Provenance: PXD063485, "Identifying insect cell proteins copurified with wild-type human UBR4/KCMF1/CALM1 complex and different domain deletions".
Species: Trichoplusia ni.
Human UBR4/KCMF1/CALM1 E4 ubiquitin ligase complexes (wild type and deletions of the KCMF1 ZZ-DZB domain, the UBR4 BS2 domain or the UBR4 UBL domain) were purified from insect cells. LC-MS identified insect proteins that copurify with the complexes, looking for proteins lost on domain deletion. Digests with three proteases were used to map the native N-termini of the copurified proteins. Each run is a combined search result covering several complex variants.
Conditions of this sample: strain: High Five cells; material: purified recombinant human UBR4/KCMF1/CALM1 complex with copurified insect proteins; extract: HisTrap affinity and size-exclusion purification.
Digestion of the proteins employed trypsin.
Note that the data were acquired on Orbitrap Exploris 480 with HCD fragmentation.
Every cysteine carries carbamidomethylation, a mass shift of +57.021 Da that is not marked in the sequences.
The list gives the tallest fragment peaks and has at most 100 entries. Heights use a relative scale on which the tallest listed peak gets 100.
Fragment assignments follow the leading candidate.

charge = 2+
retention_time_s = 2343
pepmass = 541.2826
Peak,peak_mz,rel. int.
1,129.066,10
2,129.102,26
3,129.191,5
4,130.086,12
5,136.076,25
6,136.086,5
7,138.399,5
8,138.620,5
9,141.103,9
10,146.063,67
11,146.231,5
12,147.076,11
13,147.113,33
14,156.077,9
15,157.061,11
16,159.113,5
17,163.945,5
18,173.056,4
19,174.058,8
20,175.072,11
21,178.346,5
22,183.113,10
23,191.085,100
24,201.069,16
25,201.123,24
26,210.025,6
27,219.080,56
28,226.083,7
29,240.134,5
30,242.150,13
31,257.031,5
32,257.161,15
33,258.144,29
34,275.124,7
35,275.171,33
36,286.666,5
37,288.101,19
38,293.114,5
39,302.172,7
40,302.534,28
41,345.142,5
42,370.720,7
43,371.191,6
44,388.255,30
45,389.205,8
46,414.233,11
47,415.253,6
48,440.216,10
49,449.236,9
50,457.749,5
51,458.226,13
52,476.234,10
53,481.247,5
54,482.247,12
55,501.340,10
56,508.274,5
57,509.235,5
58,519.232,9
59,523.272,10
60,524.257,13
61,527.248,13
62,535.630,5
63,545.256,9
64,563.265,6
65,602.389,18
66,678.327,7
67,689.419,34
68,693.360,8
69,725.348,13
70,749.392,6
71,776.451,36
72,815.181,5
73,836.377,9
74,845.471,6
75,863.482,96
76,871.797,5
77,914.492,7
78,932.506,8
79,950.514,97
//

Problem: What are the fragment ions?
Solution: y1 at 147.113; y2 at 275.171; y3 at 388.255; y4 at 501.340; y5 at 602.389; y6 at 689.419; y7 at 776.451; y8 at 863.482; y9 at 950.514; b2 at 219.080; y1-H2O at 129.102; y1-NH3 at 130.086; y2-H2O at 257.161; y2-NH3 at 258.144; y8-H2O at 845.471; y9-H2O at 932.506; b2-H2O at 201.069; b3-H2O at 288.101; a2 at 191.085; SS-CO internal at 147.076; SS-H2O internal at 157.061; SS internal at 175.072; LQ internal at 242.150; STL internal at 302.172; SSTL internal at 389.205; STLL internal at 415.253

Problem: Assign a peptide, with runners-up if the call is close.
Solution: MSSSSTLLQK (0.99)

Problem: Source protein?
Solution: Midasin (LOC113494871, A0A7E5VLK3), residues 432 to 441.

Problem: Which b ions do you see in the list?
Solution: b2.